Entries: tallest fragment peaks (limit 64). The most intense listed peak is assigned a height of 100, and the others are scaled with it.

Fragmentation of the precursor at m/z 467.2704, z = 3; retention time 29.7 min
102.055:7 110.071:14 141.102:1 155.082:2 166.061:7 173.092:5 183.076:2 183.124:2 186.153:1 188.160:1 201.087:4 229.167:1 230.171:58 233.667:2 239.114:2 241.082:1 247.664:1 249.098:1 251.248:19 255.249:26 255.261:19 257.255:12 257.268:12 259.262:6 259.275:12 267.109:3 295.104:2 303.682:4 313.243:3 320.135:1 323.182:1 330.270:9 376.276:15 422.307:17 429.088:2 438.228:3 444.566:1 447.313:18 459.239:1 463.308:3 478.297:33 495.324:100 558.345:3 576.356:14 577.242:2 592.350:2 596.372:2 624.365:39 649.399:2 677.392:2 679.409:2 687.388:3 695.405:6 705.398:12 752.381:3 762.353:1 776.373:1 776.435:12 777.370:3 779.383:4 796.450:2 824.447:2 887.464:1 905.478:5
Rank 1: K[TMT6plex]HEAEEAK[TMT6plex]
Confidence: 95%
Modified residues: a TMT 6/10/11-plex tag on K1 and a TMT 6/10/11-plex tag on K8
Theoretical neutral mass: 1398.7873 Da
Mass error: +1.5 ppm
Explained intensity: 68%
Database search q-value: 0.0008
Protein match: Proteasome subunit alpha type (A0A3Q2GBR2)
Organism: Cyprinodon variegatus
Measured neutral mass: 1398.789 Da
Order not shown by the fragments: K1-H2
Interpreted peaks: {"b2": 495.32, "whole tag": 230.17, "b3": 624.37, "b2-17": 478.30, "y2": 447.31, "y1": 376.28, "y3": 576.36, "imm. H": 110.07, "y4": 705.40, "y5": 776.44, "a1": 330.27, "imm. E": 102.06, "b4": 695.41, "y6": 905.48, "EA-28 internal": 173.09, "b3-18(2+)": 303.68, "EA internal": 201.09, "y3-18": 558.35, "y4-18": 687.39, "HE internal": 267.11, "b5": 824.45, "a5": 796.45, "a3": 596.37, "EA-18 internal": 183.08, "HE-28 internal": 239.11, "b4-18": 677.39, "y6-18": 887.46, "HE-18 internal": 249.10}

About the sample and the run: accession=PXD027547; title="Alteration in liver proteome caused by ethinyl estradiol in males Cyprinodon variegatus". Taxonomy: Cyprinodon variegatus. Conditions of this sample: run type: fraction series; material: liver; sex: male; TMT mix: 5 ethinyl estradiol 100 ng/L pools and 5 solvent control (DMSO) pools; time: 7 days exposure. Peptides were generated by digestion with trypsin. Measurements were performed with LTQ Orbitrap Elite as the instrument.